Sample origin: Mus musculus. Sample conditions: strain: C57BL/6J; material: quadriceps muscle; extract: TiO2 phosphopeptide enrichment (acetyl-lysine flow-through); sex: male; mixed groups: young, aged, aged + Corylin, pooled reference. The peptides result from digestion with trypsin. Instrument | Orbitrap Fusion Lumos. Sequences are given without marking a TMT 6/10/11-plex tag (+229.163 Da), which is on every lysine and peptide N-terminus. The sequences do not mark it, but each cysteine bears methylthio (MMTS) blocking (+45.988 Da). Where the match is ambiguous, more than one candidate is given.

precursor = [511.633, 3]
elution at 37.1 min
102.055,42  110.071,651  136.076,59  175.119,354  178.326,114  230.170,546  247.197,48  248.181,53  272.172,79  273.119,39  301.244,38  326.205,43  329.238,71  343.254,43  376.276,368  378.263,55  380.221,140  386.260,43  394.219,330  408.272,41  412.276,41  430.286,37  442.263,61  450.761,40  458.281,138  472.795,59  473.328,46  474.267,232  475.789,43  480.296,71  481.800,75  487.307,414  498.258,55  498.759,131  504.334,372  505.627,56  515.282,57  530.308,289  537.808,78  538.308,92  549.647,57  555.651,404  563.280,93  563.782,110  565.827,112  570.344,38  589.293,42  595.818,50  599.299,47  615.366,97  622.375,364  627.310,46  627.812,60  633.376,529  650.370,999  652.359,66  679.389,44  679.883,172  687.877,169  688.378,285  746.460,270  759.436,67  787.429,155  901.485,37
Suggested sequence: VTGYHLEQK
Match confidence: confident, 99%
PTMs: only the fixed ones
Calculated monoisotopic mass: 1531.8764 Da
Share of listed intensity explained: 57%
Bond coverage: 8 of 8
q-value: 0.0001
Source protein: Titin (Ttn, A2ASS6)
Residues: 26325-26333
Species: Mus musculus
Observed mass: 1531.877 Da
What each peak is:
650.370: b4
110.071: imm(H)
230.170: intact tag
633.376: y3
487.307: b3
504.334: y2
376.276: y1
622.375: a4
394.219: b5^2
746.460: y4
787.429: b5
615.366: y3-H2O
329.238: b1
759.436: a5
442.263: y5^2
136.076: imm(Y)
515.282: b7^2
505.627: precursor-H2O^3
102.055: imm(E)
412.276: b2-H2O
450.761: b6^2
301.244: a1
430.286: b2